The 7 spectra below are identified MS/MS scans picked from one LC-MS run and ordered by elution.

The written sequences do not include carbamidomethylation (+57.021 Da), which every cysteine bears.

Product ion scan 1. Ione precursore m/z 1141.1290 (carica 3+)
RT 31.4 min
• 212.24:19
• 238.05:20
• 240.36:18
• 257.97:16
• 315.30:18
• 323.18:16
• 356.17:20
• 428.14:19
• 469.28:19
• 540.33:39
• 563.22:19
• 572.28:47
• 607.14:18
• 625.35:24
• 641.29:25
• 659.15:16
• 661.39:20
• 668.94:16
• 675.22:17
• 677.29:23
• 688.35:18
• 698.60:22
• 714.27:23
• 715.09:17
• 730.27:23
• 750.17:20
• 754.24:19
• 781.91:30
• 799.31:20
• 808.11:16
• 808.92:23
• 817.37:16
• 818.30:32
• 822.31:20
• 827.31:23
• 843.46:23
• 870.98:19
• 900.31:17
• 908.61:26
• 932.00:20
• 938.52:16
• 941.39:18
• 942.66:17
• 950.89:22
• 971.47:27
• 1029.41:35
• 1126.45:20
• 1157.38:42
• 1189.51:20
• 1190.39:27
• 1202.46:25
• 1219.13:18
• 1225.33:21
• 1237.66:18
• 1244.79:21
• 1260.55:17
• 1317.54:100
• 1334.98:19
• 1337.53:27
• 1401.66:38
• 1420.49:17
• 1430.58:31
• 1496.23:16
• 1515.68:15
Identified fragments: 212.24 (y2); 469.28 (y4); 540.33 (y5); 641.29 (y6); 827.31 (y8); 1029.41 (y10); 1189.51 (y11); 1260.55 (y12); 1317.54 (y13); 1430.58 (y14); 808.92 (y16^2); 1337.53 (y25^2); 1420.49 (b15); 932.00 (b19^2); 323.18 (y3-H2O); 730.27 (b9-H2O)
Possible sequences:
- EGGGDSSASSPTEEEQEQGEIGACSDEGTAQEGK(+8), 0.99
Backbone bonds with an ion: 14 of 33
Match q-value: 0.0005
From protein: MARCKS-related protein (MARCKSL1, P49006)
Residues whose order the peaks leave open: E1-S9, S10-E15, Q16-Q18, S25-D26, E27-G28, Q31-E32, G33-K34

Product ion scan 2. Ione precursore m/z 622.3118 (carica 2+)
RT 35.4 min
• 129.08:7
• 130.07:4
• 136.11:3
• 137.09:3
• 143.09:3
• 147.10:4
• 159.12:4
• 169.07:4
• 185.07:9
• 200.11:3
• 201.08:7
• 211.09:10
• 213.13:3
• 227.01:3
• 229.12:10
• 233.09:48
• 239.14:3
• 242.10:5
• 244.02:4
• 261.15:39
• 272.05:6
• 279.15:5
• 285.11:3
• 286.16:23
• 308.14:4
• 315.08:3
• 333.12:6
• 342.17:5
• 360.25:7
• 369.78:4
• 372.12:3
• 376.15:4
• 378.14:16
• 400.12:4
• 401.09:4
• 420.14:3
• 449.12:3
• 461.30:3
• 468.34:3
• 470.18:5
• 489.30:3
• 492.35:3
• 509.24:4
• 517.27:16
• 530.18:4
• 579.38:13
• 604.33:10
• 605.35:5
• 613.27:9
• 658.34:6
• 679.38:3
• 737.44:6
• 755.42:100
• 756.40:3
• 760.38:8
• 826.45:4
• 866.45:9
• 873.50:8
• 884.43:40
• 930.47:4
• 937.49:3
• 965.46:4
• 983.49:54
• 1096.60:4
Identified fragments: 185.07 (y1); 286.16 (y2); 401.09 (y3); 530.18 (y4); 658.34 (y5); 755.42 (y6); 378.14 (y6^2); 884.43 (y7); 983.49 (y8); 492.35 (y8^2); 1096.60 (y9); 261.15 (b2); 360.25 (b3); 489.30 (b4); 737.44 (y6-H2O); 866.45 (y7-H2O); 965.46 (y8-H2O); 342.17 (b3-H2O); 826.45 (b7-NH3); 233.09 (a2); 461.30 (a4); 930.47 (a8); 613.27 (p-H2O^2); 756.40 (y6 isotope)
Possible sequences:
- FLVEPQEDTR(+10), 0.99
Backbone bonds with an ion: 9 of 9
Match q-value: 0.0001
From protein: Ubiquitin carboxyl-terminal hydrolase 11 (USP11, P51784)
Residues whose order the peaks leave open: none

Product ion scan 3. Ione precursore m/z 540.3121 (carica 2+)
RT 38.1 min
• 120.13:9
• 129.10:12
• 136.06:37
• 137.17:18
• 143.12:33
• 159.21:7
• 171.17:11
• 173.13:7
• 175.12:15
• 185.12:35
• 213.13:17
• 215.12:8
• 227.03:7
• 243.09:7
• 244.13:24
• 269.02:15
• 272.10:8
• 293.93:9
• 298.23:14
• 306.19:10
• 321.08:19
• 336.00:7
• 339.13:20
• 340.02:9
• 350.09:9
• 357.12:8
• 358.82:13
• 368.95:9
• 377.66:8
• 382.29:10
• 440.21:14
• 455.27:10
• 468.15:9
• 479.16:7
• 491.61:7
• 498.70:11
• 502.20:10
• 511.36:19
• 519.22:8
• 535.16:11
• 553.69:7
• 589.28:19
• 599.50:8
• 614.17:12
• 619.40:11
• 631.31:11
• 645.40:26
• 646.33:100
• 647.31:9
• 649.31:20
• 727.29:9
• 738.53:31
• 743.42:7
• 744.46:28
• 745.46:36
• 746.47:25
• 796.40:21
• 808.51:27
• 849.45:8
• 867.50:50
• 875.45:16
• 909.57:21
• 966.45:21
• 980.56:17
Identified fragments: 382.29 (y3); 511.36 (y4); 738.53 (y6); 867.50 (y7); 980.56 (y8); 213.13 (b2); 849.45 (y7-H2O); 185.12 (a2)
Possible sequences:
- VLENIELNK(+8), 0.90
Backbone bonds with an ion: 5 of 8
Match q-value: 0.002
From protein: Eukaryotic translation initiation factor 3 subunit L (EIF3L, Q9Y262)
Residues whose order the peaks leave open: N4-I5, L7-K9

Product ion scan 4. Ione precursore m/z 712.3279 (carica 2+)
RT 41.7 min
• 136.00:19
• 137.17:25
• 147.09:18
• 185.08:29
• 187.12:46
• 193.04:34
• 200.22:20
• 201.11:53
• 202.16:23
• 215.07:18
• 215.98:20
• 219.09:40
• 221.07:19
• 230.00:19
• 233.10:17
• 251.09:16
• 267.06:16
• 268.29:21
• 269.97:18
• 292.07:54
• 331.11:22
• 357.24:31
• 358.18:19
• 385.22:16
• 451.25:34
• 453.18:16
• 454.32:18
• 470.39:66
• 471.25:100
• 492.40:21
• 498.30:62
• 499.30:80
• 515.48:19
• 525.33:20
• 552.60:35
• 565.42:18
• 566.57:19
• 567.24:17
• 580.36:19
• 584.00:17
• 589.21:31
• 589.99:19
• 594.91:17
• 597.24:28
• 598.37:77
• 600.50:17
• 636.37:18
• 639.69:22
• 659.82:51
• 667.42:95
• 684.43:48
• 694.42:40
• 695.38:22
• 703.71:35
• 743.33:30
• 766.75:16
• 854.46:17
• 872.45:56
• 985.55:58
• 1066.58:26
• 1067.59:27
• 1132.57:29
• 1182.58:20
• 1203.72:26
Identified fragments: 185.08 (y1); 451.25 (y3); 580.36 (y4); 743.33 (y5); 872.45 (y6); 985.55 (y7); 1132.57 (y8); 1203.72 (y9); 221.07 (b2); 292.07 (b3); 854.46 (y6-H2O); 193.04 (a2); 703.71 (p-H2O^2); 136.00 (imm. Y)
Possible sequences:
- GYAFIEYEHER(+10), 0.99
Backbone bonds with an ion: 8 of 10
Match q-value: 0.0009
From protein: U1 small nuclear ribonucleoprotein 70 kDa (SNRNP70, P08621)
Residues whose order the peaks leave open: G1-Y2, H9-E10

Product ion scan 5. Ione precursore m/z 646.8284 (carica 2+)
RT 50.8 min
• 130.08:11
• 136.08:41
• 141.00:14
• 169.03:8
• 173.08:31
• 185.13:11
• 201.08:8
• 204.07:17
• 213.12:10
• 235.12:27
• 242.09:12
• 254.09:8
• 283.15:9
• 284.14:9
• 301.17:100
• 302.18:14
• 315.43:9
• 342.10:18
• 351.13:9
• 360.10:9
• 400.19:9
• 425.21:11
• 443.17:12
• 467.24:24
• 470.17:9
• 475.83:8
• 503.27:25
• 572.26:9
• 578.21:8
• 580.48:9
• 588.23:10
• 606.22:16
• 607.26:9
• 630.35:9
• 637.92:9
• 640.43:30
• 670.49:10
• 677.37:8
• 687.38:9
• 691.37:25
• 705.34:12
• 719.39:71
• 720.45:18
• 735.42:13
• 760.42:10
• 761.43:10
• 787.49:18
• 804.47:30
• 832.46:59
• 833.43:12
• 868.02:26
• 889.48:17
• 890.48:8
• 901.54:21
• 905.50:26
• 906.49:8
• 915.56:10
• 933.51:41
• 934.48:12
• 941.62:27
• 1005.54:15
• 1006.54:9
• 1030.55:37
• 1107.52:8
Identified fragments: 185.13 (y1); 242.09 (y2); 470.17 (y4); 640.43 (y6); 787.49 (y7); 901.54 (y8); 1030.55 (y9); 235.12 (a2); 637.92 (p-H2O^2)
Possible sequences:
- YVENFGLIDGR(+10), 0.99
Backbone bonds with an ion: 7 of 10
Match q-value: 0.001
From protein: Signal peptidase complex subunit 2 (SPCS2, Q15005)
Residues whose order the peaks leave open: Y1-V2, G6-L7, I8-D9

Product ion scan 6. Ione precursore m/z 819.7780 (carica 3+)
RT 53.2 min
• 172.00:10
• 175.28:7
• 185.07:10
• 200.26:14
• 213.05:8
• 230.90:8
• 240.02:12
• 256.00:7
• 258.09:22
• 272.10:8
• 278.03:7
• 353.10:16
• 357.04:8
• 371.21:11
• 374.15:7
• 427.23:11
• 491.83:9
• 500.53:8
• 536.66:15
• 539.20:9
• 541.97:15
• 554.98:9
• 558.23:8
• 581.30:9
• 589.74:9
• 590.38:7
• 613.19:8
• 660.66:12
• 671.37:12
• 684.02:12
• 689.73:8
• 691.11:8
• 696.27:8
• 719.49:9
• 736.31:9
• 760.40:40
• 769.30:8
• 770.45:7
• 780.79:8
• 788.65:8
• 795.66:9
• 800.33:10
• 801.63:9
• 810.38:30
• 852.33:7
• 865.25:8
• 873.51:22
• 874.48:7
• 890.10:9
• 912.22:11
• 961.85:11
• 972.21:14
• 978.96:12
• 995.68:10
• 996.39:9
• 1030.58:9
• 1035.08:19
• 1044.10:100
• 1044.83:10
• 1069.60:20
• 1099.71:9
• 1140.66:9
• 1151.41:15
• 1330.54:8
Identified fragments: 185.07 (y1); 272.10 (y5^2); 613.19 (y6); 760.40 (y7); 873.51 (y8); 1069.60 (y10); 1330.54 (y13); 995.68 (y18^2); 1044.10 (y19^2); 1151.41 (y21^2); 258.09 (b3); 371.21 (b4); 1030.58 (b9); 240.02 (b3-H2O); 874.48 (y8 isotope)
Possible sequences:
- GVTIPYR(+10)PK(+8)PSSSPVIFAGGQDR(+10), 0.99
Backbone bonds with an ion: 12 of 22
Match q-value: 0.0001
From protein: Poly(rC)-binding protein 2 (PCBP2, Q15366)
Residues whose order the peaks leave open: G1-V2, Y6-K9, P14-V15, G19-D22

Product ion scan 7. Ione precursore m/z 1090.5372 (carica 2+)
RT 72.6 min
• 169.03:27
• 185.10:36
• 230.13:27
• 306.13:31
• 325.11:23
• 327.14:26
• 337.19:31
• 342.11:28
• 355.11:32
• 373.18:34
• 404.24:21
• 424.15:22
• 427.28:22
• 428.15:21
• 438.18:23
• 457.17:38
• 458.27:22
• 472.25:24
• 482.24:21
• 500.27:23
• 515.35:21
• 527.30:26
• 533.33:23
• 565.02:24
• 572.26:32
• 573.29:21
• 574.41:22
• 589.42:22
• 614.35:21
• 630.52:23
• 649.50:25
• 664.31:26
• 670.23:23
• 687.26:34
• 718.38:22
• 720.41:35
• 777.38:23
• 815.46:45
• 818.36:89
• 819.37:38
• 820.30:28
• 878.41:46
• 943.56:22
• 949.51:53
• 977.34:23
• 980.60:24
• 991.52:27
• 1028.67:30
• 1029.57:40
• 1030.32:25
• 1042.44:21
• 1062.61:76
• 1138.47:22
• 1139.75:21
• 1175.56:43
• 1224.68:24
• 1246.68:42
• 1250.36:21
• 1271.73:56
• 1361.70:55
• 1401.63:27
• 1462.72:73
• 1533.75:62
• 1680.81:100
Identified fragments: 185.10 (y1); 533.33 (y4); 664.31 (y5); 777.38 (y6); 878.41 (y7); 949.51 (y8); 1062.61 (y9); 1175.56 (y10); 1246.68 (y11); 1361.70 (y12); 1462.72 (y13); 1533.75 (y14); 1680.81 (y15); 230.13 (b2); 500.27 (b5); 718.38 (b7); 482.24 (b5-H2O); 373.18 (a4); 472.25 (a5)
Possible sequences:
- TQGNVFATDAILATLMSCTR(+10), 0.99
Backbone bonds with an ion: 14 of 19
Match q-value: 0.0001
From protein: Eukaryotic translation initiation factor 3 subunit D (EIF3D, O15371)
Residues whose order the peaks leave open: T1-Q2, G3-V5, S17-T19

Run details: The sample under study is from Homo sapiens. Recorded for this sample: strain: HEK293 Flp-In T-REx; material: whole cell lysate; medium: SILAC DMEM high glucose with 10% dialyzed FBS; time: 72 h after siRNA transfection; silac mix: TRABD siRNA versus non-targeting siRNA. The peptides result from digestion with trypsin. The measurements used Orbitrap Ascend as the mass spectrometer and HCD for fragmentation. Fragment m/z values are accurate only to about 0.5.